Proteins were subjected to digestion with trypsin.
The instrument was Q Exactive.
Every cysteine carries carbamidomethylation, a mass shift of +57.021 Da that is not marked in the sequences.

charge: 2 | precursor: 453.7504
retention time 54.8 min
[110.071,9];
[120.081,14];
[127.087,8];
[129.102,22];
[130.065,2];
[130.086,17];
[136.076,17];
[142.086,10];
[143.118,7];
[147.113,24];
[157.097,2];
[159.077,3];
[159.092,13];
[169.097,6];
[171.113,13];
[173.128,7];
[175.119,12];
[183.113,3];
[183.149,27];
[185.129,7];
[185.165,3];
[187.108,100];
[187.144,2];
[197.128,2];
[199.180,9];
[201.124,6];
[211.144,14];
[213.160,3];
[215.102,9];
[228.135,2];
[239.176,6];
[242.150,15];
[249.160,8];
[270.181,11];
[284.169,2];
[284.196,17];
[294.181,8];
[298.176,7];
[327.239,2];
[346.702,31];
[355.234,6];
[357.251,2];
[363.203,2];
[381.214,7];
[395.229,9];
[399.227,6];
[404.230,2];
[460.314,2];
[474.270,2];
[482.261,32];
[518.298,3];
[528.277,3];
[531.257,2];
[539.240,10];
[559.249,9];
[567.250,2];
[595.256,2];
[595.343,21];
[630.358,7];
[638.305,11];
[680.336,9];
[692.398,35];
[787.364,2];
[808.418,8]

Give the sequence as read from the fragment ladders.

For the precursor at m/z 453.7504 in charge state 2+, the neutral mass is 905.486 Da.

The y ladder begins at 19.018 (water plus a proton) and is read from the C-terminus:
y1 147.113: +128.095 = K
y2 294.181: +147.068 = F
y3 395.229: +101.048 = T
y4 482.261: +87.032 = S
y5 595.343: +113.082 = L/I
y6 692.398: +97.055 = P
MH+ minus the last y ion: 214.10 = a gap (could be D + V, in either order)

Result: [214.10]PLSTFK, incomplete where a mass is shown. L is written for L/I.

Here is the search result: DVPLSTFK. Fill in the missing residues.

DV weighs 214.095, for the gap of 214.10.
Its calculated mass is 905.486 Da, and the precursor gives 905.486.

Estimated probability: 0.99
Assignments:
y1: 147.113
y2: 294.181
y3: 395.229
y4: 482.261
y5: 595.343
y5²⁺: 298.176
y6: 692.398
y6²⁺: 346.702
b2: 215.102
y1-H2O: 129.102
y1-NH3: 130.086
a2: 187.108
internal LS-CO: 173.128
internal LS-H2O: 183.113
internal PL-CO: 183.149
internal VP: 197.128
internal LS: 201.124
internal PL: 211.144
internal PLST: 399.227
imm F: 120.081